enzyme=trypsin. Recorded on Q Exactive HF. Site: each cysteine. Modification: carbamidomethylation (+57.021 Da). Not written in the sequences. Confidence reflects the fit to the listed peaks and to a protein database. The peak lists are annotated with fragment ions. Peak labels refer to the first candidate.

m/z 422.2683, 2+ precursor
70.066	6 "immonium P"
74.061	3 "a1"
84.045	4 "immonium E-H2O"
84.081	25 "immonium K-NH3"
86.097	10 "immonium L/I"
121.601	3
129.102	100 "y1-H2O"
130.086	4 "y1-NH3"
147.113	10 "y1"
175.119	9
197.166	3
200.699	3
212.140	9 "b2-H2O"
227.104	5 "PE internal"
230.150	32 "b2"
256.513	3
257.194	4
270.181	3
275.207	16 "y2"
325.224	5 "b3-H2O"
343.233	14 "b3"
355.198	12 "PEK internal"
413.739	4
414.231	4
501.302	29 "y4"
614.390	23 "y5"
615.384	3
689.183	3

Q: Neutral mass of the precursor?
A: Computed: 842.522 Da. Method: (m/z − 1.00728) × 2.

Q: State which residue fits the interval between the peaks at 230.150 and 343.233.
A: Gap of 113.083 observed, consistent with residue mass 113.084 for leucine or isoleucine (L/I).

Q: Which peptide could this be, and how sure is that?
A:
  TKLPEKK: 0.95

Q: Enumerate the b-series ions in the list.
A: b2 and b3.